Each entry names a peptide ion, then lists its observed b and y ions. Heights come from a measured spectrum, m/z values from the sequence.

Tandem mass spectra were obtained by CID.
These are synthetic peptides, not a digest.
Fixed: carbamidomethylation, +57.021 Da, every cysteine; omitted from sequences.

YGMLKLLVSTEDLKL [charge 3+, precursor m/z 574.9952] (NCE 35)
221.092 3 b2
260.197 7 y2
352.133 5 b3
359.703 7 y6(2+)
373.281 15 y3
403.219 21 y7(2+)
410.243 8 b7(2+)
452.753 10 y8(2+)
459.778 12 b8(2+)
465.217 8 b4
488.308 15 y4
503.294 8 b9(2+)
509.295 12 y9(2+)
553.818 12 b10(2+)
565.837 11 y10(2+)
593.312 5 b5
617.350 23 y5
618.339 15 b11(2+)
629.884 7 y11(2+)
675.852 22 b12(2+)
686.427 18 y12(2+)
706.396 5 b6
718.398 25 y6
732.394 22 b13(2+)
751.947 26 y13(2+)
780.457 16 y14(2+)
796.442 100 b14(2+)
805.430 47 y7
819.480 22 b7
904.499 10 y8
918.548 26 b8
1005.580 4 b9
1017.583 3 y9
1463.781 3 b13

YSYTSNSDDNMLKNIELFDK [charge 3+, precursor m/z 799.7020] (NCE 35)
251.103 4 b2
409.208 1 y3
414.166 1 b3
515.214 4 b4
522.292 3 y4
560.324 1 y9(2+)
625.844 1 y10(2+)
651.335 3 y5
682.866 4 y11(2+)
716.289 26 b6
740.379 3 y12(2+)
764.419 2 y6
841.409 12 y14(2+)
873.886 1 b15(2+)
878.462 4 y7
898.430 25 y15(2+)
918.348 1 b8
938.407 1 b16(2+)
941.946 67 y16(2+)
992.470 76 y17(2+)
1006.557 2 y8
1033.375 1 b9
1074.002 100 y18(2+)
1117.518 28 y19(2+)
1119.641 1 y9
1125.997 5 b19(2+)

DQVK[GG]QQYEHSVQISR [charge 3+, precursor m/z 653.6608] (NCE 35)
244.093 15 b2
262.151 2 y2
343.161 6 b3
375.235 2 y3
413.730 9 y7(2+)
478.251 2 y8(2+)
503.294 9 y4
559.783 14 y9(2+)
567.265 6 b8(2+)
585.299 5 b4
602.362 6 y5
623.812 11 y10(2+)
635.794 8 b9(2+)
679.310 43 b10(2+)
687.842 21 y11(2+)
689.394 12 y6
713.358 1 b5
728.844 3 b11(2+)
792.874 2 b12(2+)
808.911 100 y12(2+)
826.453 6 y7
841.416 3 b6
849.416 8 b13(2+)
858.445 84 y13(2+)
922.474 3 y14(2+)
955.496 2 y8
1118.559 1 y9
1133.522 1 b8

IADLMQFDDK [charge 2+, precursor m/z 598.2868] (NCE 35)
185.128 13 b2
262.140 17 y2
300.155 49 b3
326.650 2 y5(2+)
377.167 13 y3
392.171 1 y6(2+)
413.239 21 b4
448.713 3 y7(2+)
506.226 12 y8(2+)
524.235 44 y4
541.745 23 y9(2+)
544.280 33 b5
652.294 58 y5
672.339 20 b6
783.334 100 y6
819.407 9 b7
896.418 27 y7
934.434 18 b8
1011.445 99 y8
1049.461 6 b9
1082.482 19 y9

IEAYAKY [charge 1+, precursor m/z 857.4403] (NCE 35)
243.134 3 b2
310.176 32 y2
314.171 35 b3
381.213 28 y3
477.234 30 b4
544.277 28 y4
548.271 100 b5
615.314 95 y5
676.366 77 b6
744.356 6 y6

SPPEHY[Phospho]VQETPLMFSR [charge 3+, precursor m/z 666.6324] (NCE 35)
262.151 2 y2
327.176 1 y5(2+)
375.702 32 y6(2+)
409.219 11 y3
411.187 2 b4
426.226 9 y7(2+)
445.676 6 b7(2+)
490.747 7 y8(2+)
509.705 16 b8(2+)
540.260 18 y4
548.246 2 b5
554.776 6 y9(2+)
574.226 45 b9(2+)
604.311 3 y10(2+)
624.750 74 b10(2+)
653.344 11 y5
673.277 4 b11(2+)
729.819 11 b12(2+)
750.397 100 y6
791.276 4 b6
794.355 2 y12(2+)
795.339 28 b13(2+)
851.444 16 y7
858.876 2 y13(2+)
868.873 6 b14(2+)
890.344 11 b7
907.403 30 y14(2+)
912.389 3 b15(2+)
955.929 1 y15(2+)
980.487 13 y8
1018.403 10 b8
1108.546 3 y9
1147.446 5 b9
1248.493 11 b10

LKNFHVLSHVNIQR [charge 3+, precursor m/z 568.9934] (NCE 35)
175.119 2 y1
242.186 6 b2
303.178 2 y2
356.229 3 b3
370.216 2 b6(2+)
383.720 9 y6(2+)
416.262 3 y3
426.758 4 b7(2+)
470.274 2 b8(2+)
483.778 9 y8(2+)
503.298 11 b4
530.305 22 y4
533.312 12 y9(2+)
538.804 6 b9(2+)
588.338 13 b10(2+)
601.841 16 y10(2+)
629.373 15 y5
640.357 4 b5
645.359 4 b11(2+)
675.375 14 y11(2+)
701.901 2 b12(2+)
732.397 100 y12(2+)
739.425 6 b6
765.931 3 b13(2+)
766.432 6 y6
796.444 4 y13(2+)
852.509 8 b7
853.464 10 y7
939.541 2 b8
966.548 24 y8
1065.616 2 y9

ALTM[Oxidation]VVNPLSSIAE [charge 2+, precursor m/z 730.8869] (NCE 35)
219.098 6 y2
332.182 2 y3
419.214 5 y4
433.212 3 b4
506.246 10 y5
532.280 10 b5
619.330 3 y6
631.348 91 b6
716.383 34 y7
745.391 18 b7
830.425 100 y8
842.444 2 b8
929.494 7 y9
955.528 17 b9
1028.562 6 y10
1042.560 11 b10
1129.592 6 b11
1175.598 1 y11
1242.676 20 b12
1313.713 6 b13

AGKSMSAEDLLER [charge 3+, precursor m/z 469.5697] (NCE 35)
175.119 6 y1
209.126 1 y3(2+)
257.161 6 b3
265.668 11 y4(2+)
281.636 3 b6(2+)
304.162 47 y2
317.155 7 b7(2+)
323.182 12 y5(2+)
344.193 1 b4
381.676 37 b8(2+)
387.703 14 y6(2+)
417.246 100 y3
423.222 7 y7(2+)
439.190 36 b9(2+)
475.233 4 b5
495.732 41 b10(2+)
530.330 23 y4
552.274 35 b11(2+)
562.265 9 b6
616.795 7 b12(2+)
633.302 18 b7
639.822 4 y11(2+)
645.357 40 y5
668.332 4 y12(2+)
762.345 10 b8
774.399 10 y6
877.372 10 b9
990.456 2 b10

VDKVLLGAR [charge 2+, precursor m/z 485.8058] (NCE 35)
175.119 3 y1
215.103 2 b2
246.156 2 y2
303.178 24 y3
343.198 14 b3
378.758 72 y7(2+)
416.262 31 y4
436.272 26 y8(2+)
442.266 41 b4
529.346 100 y5
555.350 14 b5
628.414 69 y6
668.434 16 b6
725.456 1 b7
756.509 9 y7
796.493 3 b8
871.536 2 y8

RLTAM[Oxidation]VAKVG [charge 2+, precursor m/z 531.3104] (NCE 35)
175.108 2 y2
295.160 1 b5(2+)
303.203 5 y3
344.694 2 b6(2+)
374.240 1 y4
380.213 3 b7(2+)
442.277 1 b4
444.260 6 b8(2+)
453.260 10 y9(2+)
493.794 100 b9(2+)
589.313 4 b5
688.381 11 b6
759.418 47 b7
887.513 18 b8

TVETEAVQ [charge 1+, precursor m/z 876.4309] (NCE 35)
330.166 2 b3
431.214 3 b4
446.225 2 y4
547.272 6 y5
560.256 8 b5
631.293 37 b6
676.315 10 y6
730.362 100 b7

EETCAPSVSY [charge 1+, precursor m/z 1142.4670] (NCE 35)
552.266 100 y5
591.208 11 b5
623.304 17 y6
688.261 3 b6
775.293 5 b7
783.334 18 y7
874.361 100 b8
884.382 10 y8
961.393 35 b9

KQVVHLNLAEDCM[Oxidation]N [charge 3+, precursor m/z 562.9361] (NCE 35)
280.096 9 y2
410.245 2 b7(2+)
440.127 8 y3
466.787 2 b8(2+)
502.306 11 b9(2+)
566.827 6 b10(2+)
624.341 18 b11(2+)
666.290 8 y11(2+)
684.196 2 y5
704.356 62 b12(2+)
705.441 11 b6
755.233 2 y6
777.874 100 b13(2+)
779.853 7 y13(2+)